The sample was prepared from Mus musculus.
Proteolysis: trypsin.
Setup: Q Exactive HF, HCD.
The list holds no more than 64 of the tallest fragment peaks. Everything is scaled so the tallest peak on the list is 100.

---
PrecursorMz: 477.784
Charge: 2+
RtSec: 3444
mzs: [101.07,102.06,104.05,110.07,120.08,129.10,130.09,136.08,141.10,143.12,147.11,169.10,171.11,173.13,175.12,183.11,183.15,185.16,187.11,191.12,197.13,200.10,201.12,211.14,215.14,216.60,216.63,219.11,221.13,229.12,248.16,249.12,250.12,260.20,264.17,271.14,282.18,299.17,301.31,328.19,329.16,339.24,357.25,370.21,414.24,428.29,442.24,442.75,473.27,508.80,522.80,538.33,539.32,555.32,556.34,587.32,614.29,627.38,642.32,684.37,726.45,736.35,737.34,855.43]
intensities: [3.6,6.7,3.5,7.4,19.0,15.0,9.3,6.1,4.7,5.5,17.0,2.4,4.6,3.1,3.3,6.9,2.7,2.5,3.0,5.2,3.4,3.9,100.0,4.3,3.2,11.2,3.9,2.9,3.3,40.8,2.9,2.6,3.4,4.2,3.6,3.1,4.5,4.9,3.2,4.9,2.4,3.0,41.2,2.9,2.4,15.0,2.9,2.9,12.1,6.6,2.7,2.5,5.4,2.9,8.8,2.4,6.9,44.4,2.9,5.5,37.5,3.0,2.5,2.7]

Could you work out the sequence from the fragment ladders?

With m/z 477.784 and charge 2+, the precursor has a neutral mass of 953.553 Da.

y series, read from the C-terminus, starting from water plus a proton (19.018):
y1 147.11: +128.09 = K
y2 260.20: +113.09 = L/I
y3 357.25: +97.05 = P
y4 428.29: +71.04 = A
y5 556.34: +128.05 = Q
y6 627.38: +71.04 = A
y7 726.45: +99.07 = V
Whole peptide (MH+) minus the last y ion: 228.11 = a gap (could be D + L/I, or E + V, or M + P, in either order)

b series, read from the N-terminus, beginning at a proton (1.007):
b2 229.12: +228.11 = a gap (could be D + L/I, or E + V, or M + P, in either order)
b3 328.19: +99.07 = V

What the steps support is {228.11}VAQAPLK; they leave the rest open. L stands for leucine or isoleucine, which have the same mass.

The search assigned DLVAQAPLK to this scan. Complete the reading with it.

228.11 Da is DL, whose residues add up to 228.111.
Whole peptide: calculated 953.555 Da, measured 953.553.

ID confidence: high, 99%
Annotation: {"a2": 201.12, "y6": 627.38, "y3": 357.25, "b2": 229.12, "y7": 726.45, "y1": 147.11, "y1-H2O": 129.10, "y4": 428.29, "y1-NH3": 130.09, "y5": 556.34, "internal-VA-CO": 143.12, "y5-NH3": 539.32, "internal-VAQ": 299.17, "b3": 328.19, "internal-AP-CO": 141.10, "internal-VA": 171.11, "internal-APL": 282.18, "internal-PL": 211.14, "y2": 260.20, "internal-AQ": 200.10, "immonium Q": 101.07, "internal-AQA": 271.14, "y3-H2O": 339.24, "internal-VAQA": 370.21, "internal-PL-CO": 183.15, "internal-AP": 169.10}